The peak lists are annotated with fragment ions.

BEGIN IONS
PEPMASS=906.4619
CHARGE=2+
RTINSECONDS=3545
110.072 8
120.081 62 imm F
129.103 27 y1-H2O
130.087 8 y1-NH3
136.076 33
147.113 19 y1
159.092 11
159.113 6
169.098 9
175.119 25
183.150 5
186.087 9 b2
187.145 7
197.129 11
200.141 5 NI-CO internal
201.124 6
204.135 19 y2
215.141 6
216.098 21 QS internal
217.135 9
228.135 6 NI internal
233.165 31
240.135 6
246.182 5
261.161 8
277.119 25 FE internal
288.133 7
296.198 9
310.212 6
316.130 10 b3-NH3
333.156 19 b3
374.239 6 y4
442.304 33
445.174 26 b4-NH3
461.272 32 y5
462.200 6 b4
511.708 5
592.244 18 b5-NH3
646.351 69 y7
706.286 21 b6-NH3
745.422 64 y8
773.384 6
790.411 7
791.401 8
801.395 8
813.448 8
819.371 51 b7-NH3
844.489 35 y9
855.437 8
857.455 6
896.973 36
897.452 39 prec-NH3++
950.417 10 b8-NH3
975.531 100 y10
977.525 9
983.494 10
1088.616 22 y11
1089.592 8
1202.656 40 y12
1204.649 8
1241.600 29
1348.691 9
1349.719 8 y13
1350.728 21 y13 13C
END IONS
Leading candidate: QGFEFNIMVVGQSGLGK with an M+1 precursor (confidence 0.90)
PTMs: none | Elemental formula: C81H127N21O24S | Calculated mass: 1809.9084 Da | Intensity explained: 66% | Backbone bonds with an ion: 13 of 16 | Protein: Septin-9 (SEPTIN9, Q9UHD8) | Residues: 295-311 | Neutral mass: 1810.909 Da (M+1 peak) | Order taken from the database: Q1-G2, G11-Q12, G14-L15

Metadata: Source species: Homo sapiens. Proteolysis: trypsin. Fragmentation was done with HCD.